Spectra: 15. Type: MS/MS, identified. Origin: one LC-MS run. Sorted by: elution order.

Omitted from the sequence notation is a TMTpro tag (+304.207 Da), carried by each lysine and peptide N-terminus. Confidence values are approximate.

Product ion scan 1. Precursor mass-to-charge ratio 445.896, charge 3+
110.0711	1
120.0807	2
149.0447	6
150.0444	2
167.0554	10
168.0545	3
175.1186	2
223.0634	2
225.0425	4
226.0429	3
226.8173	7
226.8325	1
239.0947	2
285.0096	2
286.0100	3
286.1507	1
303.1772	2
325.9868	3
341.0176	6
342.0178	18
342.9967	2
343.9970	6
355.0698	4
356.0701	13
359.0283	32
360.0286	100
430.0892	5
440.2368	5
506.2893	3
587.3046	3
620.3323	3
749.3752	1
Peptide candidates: {"SNNEFHQR": "high, 90%"}
Fragment matches:
175.1186 → y1
303.1772 → y2
440.2368 → y3
587.3046 → y4
506.2893 → b2
620.3323 → b3
749.3752 → b4
286.1507 → y2-NH3
110.0711 → H immonium
120.0807 → F immonium

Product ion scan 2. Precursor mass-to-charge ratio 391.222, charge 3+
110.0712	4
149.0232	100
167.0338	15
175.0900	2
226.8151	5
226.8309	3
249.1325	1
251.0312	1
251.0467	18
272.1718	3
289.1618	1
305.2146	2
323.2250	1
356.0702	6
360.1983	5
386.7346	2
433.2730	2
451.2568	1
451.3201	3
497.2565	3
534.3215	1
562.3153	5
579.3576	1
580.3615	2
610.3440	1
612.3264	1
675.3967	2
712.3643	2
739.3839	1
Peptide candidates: {"QELHAGGR": "high, 90%"}
Fragment matches:
289.1618 → y3
360.1983 → y4
497.2565 → y5
249.1325 → y5++
610.3440 → y6
739.3839 → y7
433.2730 → b1
562.3153 → b2
675.3967 → b3
534.3215 → a2
110.0712 → H immonium
305.2146 → tag ion

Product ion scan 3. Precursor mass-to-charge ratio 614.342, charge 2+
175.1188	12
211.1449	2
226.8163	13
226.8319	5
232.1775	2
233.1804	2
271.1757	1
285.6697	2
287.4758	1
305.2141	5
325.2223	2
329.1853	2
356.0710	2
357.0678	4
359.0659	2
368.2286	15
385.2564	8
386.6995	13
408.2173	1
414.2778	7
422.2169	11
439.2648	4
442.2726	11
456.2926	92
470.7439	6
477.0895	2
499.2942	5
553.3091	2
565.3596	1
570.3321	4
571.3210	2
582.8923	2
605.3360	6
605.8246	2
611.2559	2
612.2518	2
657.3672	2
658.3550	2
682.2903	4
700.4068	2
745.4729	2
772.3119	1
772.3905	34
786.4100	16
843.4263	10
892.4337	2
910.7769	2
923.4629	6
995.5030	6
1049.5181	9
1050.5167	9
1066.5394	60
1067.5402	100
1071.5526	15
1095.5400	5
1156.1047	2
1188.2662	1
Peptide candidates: {"HGASDAPLR": "very high, 99%"}
Fragment matches:
175.1188 → y1
385.2564 → y3
456.2926 → y4
571.3210 → y5
658.3550 → y6
786.4100 → y8
442.2726 → b1
499.2942 → b2
570.3321 → b3
657.3672 → b4
329.1853 → b4++
772.3905 → b5
386.6995 → b5++
843.4263 → b6
422.2169 → b6++
470.7439 → b7++
271.1757 → y2-NH3
368.2286 → y3-NH3
439.2648 → y4-NH3
553.3091 → y5-H2O
414.2778 → a1
605.3360 → precursor-H2O++
605.8246 → precursor-NH3++
211.1449 → int(PL)
305.2141 → tag ion

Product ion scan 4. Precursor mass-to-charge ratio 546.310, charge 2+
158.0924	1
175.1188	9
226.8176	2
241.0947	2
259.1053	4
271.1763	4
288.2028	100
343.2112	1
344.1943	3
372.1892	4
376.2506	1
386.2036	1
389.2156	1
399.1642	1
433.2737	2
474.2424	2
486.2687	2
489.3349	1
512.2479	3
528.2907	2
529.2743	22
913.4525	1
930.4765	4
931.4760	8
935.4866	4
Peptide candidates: {"AIEGNQR": "high, 90%"}
Fragment matches:
175.1188 → y1
474.2424 → y4
376.2506 → b1
489.3349 → b2
158.0924 → y1-NH3

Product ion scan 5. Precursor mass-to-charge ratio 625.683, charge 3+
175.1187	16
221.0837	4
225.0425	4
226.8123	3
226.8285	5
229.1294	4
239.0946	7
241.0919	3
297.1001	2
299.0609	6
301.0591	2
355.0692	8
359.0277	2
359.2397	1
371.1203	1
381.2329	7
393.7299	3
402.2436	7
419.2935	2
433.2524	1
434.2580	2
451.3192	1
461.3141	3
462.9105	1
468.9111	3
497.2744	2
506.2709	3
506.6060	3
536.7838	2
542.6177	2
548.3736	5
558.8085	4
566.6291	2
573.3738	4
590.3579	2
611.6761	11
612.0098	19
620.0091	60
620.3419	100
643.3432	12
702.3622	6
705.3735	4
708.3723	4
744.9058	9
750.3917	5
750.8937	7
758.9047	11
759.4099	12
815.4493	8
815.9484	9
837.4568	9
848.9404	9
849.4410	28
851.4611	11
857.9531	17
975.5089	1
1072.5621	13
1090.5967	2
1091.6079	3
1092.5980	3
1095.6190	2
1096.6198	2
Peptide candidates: {"REGRPSEGETLIAR": "very high, 99%"}
Fragment matches:
175.1187 → y1
359.2397 → y3
573.3738 → y5
975.5089 → y9
1072.5621 → y10
536.7838 → y10++
643.3432 → y12++
461.3141 → b1
590.3579 → b2
402.2436 → b4++
558.8085 → b7++
702.3622 → b10++
758.9047 → b11++
815.4493 → b12++
229.1294 → y2-NH3
393.7299 → b4-NH3++
750.3917 → b11-NH3++
620.0091 → precursor-NH3+++
620.3419 → precursor-NH3+++ M+1
750.8937 → b11-NH3++ M+1
759.4099 → b11++ M+1
815.9484 → b12++ M+1

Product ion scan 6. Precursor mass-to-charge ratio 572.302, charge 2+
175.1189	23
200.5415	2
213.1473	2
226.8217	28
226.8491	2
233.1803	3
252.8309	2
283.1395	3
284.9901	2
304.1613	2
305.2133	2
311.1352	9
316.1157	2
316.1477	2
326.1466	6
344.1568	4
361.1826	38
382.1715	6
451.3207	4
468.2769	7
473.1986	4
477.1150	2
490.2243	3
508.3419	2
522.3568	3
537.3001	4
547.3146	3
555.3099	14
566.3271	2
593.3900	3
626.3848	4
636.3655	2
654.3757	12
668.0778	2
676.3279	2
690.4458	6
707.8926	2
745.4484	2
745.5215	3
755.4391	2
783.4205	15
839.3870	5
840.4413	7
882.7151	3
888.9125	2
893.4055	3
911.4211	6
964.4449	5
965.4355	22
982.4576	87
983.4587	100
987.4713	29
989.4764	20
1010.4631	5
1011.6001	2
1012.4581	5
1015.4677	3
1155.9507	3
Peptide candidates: {"YSVEGER": "very high, 99%"}
Fragment matches:
175.1189 → y1
304.1613 → y2
361.1826 → y3
490.2243 → y4
676.3279 → y6
468.2769 → b1
555.3099 → b2
654.3757 → b3
783.4205 → b4
840.4413 → b5
344.1568 → y3-NH3
473.1986 → y4-NH3
537.3001 → b2-H2O
636.3655 → b3-H2O
626.3848 → a3
316.1157 → int(EGE)
316.1477 → int(SVE)
305.2133 → tag ion

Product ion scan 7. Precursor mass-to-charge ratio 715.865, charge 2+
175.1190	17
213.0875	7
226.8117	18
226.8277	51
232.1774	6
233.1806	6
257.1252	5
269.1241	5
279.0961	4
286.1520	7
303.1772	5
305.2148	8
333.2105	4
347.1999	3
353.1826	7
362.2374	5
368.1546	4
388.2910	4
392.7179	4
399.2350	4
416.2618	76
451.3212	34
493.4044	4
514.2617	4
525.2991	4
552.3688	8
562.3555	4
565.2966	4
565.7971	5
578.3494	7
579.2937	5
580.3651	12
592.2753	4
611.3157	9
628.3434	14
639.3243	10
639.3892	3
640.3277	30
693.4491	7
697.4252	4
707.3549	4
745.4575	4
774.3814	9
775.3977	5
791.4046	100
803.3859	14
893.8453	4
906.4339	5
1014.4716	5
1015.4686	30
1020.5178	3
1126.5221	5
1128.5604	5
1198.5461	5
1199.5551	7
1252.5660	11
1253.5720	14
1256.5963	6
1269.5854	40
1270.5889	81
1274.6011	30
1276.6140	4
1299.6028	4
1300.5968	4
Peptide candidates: {"GYDYPDIQR": "very high, 99%"}
Fragment matches:
175.1190 → y1
303.1772 → y2
416.2618 → y3
628.3434 → y5
791.4046 → y6
906.4339 → y7
362.2374 → b1
525.2991 → b2
640.3277 → b3
803.3859 → b4
1015.4686 → b6
1128.5604 → b7
1256.5963 → b8
286.1520 → y2-NH3
399.2350 → y3-NH3
514.2617 → y4-NH3
611.3157 → y5-NH3
774.3814 → y6-NH3
775.3977 → a4
707.3549 → precursor-NH3++
213.0875 → int(PD)
279.0961 → int(YD)
305.2148 → tag ion

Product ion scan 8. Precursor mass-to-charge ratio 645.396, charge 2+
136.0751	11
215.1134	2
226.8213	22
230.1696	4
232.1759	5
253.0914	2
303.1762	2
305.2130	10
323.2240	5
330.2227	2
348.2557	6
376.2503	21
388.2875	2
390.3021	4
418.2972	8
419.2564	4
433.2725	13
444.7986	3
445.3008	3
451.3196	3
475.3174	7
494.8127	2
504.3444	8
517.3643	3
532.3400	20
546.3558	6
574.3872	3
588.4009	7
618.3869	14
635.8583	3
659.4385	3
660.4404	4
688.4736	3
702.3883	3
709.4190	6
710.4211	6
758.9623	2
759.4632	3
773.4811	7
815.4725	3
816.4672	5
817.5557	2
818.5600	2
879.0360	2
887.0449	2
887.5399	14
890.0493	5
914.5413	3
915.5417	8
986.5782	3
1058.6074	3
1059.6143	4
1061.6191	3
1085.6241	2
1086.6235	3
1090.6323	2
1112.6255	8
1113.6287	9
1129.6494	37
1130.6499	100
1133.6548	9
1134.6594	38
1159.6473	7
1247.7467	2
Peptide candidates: {"AVLANLTAGR": "high, 90%"}
Fragment matches:
303.1762 → y3
702.3883 → y7
815.4725 → y8
914.5413 → y9
376.2503 → b1
475.3174 → b2
588.4009 → b3
659.4385 → b4
773.4811 → b5
215.1134 → y2-NH3
348.2557 → a1
305.2130 → tag ion

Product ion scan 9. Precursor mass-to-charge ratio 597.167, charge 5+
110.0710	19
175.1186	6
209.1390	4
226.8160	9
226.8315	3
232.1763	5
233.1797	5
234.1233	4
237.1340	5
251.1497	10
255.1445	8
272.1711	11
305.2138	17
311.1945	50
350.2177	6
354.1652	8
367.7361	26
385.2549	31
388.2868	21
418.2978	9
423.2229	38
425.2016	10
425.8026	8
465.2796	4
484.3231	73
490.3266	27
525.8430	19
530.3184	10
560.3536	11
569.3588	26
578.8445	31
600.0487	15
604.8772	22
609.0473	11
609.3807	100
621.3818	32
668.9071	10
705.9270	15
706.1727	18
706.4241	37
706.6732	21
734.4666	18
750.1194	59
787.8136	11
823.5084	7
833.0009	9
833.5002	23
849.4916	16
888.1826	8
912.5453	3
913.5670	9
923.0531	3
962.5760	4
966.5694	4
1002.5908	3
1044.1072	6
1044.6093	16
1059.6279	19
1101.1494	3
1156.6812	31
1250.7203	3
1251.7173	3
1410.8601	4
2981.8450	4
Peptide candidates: {"IKEASAQGKPPLDIHVLPR": "very high, 99%"}
Fragment matches:
175.1186 → y1
272.1711 → y2
385.2549 → y3
484.3231 → y4
621.3818 → y5
311.1945 → y5++
734.4666 → y6
367.7361 → y6++
849.4916 → y7
962.5760 → y8
1059.6279 → y9
530.3184 → y9++
1156.6812 → y10
578.8445 → y10++
823.5084 → y12++
923.0531 → y14++
966.5694 → y15++
418.2978 → b1
425.8026 → b2++
490.3266 → b3++
525.8430 → b4++
569.3588 → b5++
604.8772 → b6++
668.9071 → b7++
913.5670 → b9++
609.3807 → b9+++
750.1194 → b13+++
787.8136 → b14+++
833.5002 → b15+++
255.1445 → y2-NH3
560.3536 → b5-H2O++
209.1390 → int(HV-CO)
237.1340 → int(HV)
251.1497 → int(IH)
350.2177 → int(IHV)
423.2229 → int(PPLD)
110.0710 → H immonium
305.2138 → tag ion

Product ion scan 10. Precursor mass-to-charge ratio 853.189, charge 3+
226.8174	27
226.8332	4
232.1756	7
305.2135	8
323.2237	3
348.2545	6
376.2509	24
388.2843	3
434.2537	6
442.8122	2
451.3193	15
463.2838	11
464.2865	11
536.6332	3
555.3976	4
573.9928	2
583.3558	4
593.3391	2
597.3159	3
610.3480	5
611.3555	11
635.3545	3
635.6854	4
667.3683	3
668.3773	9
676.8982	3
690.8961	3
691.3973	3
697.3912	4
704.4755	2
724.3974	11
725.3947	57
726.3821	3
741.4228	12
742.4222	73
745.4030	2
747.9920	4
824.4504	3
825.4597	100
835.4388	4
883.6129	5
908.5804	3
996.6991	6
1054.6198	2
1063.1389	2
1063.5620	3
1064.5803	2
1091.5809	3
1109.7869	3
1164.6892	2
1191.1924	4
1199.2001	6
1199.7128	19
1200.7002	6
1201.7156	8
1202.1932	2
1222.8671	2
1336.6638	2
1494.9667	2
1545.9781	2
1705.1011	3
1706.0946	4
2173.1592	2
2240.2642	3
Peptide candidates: {"EYQQPISGQLLLKK": "high, 90%"}
Fragment matches:
451.3193 → y1
883.6129 → y2
996.6991 → y3
1109.7869 → y4
555.3976 → y4++
1222.8671 → y5
704.4755 → y7++
1494.9667 → y8
747.9920 → y8++
1705.1011 → y10
434.2537 → b1
597.3159 → b2
1063.5620 → b6
908.5804 → y11-NH3++
697.3912 → a3
305.2135 → tag ion
1706.0946 → y10 M+1

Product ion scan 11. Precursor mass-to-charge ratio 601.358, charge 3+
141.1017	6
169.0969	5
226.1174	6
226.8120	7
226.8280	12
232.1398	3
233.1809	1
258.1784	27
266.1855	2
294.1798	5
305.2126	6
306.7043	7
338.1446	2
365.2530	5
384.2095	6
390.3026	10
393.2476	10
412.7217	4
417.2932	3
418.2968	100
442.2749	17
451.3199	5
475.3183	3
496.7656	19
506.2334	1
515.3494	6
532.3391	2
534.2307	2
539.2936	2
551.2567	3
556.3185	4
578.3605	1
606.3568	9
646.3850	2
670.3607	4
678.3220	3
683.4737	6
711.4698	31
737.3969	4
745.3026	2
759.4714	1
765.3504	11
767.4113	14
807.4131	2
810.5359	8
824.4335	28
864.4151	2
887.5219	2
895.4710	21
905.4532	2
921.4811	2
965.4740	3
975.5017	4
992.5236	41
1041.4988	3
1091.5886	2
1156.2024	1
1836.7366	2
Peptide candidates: {"LPPVVPAGPNNPLGR": "very high, 99%"}
Fragment matches:
232.1398 → y2
442.2749 → y4
556.3185 → y5
670.3607 → y6
767.4113 → y7
384.2095 → y7++
824.4335 → y8
412.7217 → y8++
895.4710 → y9
992.5236 → y10
496.7656 → y10++
1091.5886 → y11
418.2968 → b1
515.3494 → b2
711.4698 → b4
810.5359 → b5
539.2936 → y5-NH3
807.4131 → y8-NH3
975.5017 → y10-NH3
390.3026 → a1
683.4737 → a4
141.1017 → int(PA-CO)
169.0969 → int(PA)
226.1174 → int(PAG)
294.1798 → int(PPV)
393.2476 → int(PPVV)
551.2567 → int(PAGPNN)
305.2126 → tag ion

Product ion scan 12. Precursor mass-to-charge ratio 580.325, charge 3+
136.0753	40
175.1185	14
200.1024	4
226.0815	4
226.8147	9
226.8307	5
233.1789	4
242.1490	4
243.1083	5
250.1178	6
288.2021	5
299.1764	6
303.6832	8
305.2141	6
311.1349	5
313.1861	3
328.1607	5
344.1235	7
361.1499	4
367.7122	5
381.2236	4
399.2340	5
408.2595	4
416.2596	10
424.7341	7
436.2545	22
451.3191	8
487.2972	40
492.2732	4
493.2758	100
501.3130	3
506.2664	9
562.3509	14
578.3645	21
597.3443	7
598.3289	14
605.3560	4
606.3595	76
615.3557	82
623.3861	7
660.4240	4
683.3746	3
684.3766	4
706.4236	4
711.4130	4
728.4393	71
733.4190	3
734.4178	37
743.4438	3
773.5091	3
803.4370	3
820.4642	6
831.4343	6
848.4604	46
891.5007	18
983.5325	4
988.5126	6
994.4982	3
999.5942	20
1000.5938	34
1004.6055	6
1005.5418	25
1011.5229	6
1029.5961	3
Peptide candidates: {"MGLQNYLQAQIR": "very high, 99%"}
Fragment matches:
175.1185 → y1
288.2021 → y2
416.2596 → y3
487.2972 → y4
615.3557 → y5
728.4393 → y6
891.5007 → y7
1005.5418 → y8
436.2545 → b1
493.2758 → b2
606.3595 → b3
734.4178 → b4
848.4604 → b5
1011.5229 → b6
399.2340 → y3-NH3
598.3289 → y5-NH3
711.4130 → y6-NH3
988.5126 → y8-NH3
831.4343 → b5-NH3
994.4982 → b6-NH3
408.2595 → a1
578.3645 → a3
706.4236 → a4
820.4642 → a5
983.5325 → a6
200.1024 → int(QA)
242.1490 → int(LQ)
243.1083 → int(QN)
313.1861 → int(LQA)
328.1607 → int(QAQ)
136.0753 → Y immonium
305.2141 → tag ion

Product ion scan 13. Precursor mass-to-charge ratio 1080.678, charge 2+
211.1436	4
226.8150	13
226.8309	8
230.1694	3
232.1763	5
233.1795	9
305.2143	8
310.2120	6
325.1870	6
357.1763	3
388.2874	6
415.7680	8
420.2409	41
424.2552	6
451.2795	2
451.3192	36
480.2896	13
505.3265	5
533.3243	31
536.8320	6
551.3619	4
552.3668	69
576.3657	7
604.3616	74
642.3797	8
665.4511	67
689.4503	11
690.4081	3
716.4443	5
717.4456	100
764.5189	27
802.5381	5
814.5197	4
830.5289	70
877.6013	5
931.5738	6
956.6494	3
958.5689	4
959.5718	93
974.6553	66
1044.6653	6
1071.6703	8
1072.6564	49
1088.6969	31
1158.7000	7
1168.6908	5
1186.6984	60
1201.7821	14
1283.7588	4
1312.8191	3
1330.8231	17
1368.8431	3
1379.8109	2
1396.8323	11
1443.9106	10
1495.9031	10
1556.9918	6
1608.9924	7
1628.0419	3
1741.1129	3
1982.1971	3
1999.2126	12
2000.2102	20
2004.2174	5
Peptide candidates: {"DLALIEINPLVITK": "very high, 99%"}
Fragment matches:
451.3192 → y1
552.3668 → y2
665.4511 → y3
764.5189 → y4
877.6013 → y5
974.6553 → y6
1088.6969 → y7
1201.7821 → y8
1330.8231 → y9
1443.9106 → y10
1556.9918 → y11
1628.0419 → y12
814.5197 → y12++
1741.1129 → y13
420.2409 → b1
533.3243 → b2
604.3616 → b3
717.4456 → b4
830.5289 → b5
959.5718 → b6
1072.6564 → b7
1186.6984 → b8
1283.7588 → b9
1396.8323 → b10
1495.9031 → b11
1608.9924 → b12
956.6494 → y6-H2O
1312.8191 → y9-H2O
1168.6908 → b8-H2O
1379.8109 → b10-NH3
505.3265 → a2
576.3657 → a3
689.4503 → a4
802.5381 → a5
931.5738 → a6
1044.6653 → a7
1158.7000 → a8
1368.8431 → a10
1071.6703 → precursor-H2O++
211.1436 → int(PL)
310.2120 → int(PLV)
325.1870 → int(INP)
357.1763 → int(EIN)
424.2552 → int(NPLV)
305.2143 → tag ion

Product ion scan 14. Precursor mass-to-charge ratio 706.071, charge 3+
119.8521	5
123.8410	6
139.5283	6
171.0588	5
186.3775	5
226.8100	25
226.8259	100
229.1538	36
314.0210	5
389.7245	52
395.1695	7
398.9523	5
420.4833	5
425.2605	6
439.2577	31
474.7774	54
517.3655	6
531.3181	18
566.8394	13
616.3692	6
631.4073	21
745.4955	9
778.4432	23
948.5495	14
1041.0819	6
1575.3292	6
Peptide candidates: {"IVNM(ox)VALAVVEAQTQPL": "high, 90%"}
Fragment matches:
229.1538 → y2
517.3655 → b2
631.4073 → b3
778.4432 → b4
948.5495 → b6

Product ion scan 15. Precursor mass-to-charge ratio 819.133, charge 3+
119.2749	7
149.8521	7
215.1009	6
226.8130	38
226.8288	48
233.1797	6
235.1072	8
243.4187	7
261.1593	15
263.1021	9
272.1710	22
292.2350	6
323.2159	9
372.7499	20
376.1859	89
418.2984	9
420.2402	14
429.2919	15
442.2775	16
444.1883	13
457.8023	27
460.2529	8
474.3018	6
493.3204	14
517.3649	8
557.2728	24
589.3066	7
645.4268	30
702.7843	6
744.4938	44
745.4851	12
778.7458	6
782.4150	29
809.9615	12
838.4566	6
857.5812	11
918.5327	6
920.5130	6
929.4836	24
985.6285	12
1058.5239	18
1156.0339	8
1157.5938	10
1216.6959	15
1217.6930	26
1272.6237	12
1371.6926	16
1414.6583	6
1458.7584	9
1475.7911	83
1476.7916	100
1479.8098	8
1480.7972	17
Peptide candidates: {"IVQVIGAVVDVEFPQDAVPR": "very high, 99%"}
Fragment matches:
272.1710 → y2
442.2775 → y4
782.4150 → y7
929.4836 → y8
1058.5239 → y9
1157.5938 → y10
1272.6237 → y11
1371.6926 → y12
418.2984 → b1
517.3649 → b2
645.4268 → b3
744.4938 → b4
857.5812 → b5
985.6285 → b7
376.1859 → int(VEF)

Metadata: The protease here was trypsin. The instrument in this experiment was Orbitrap Fusion Lumos.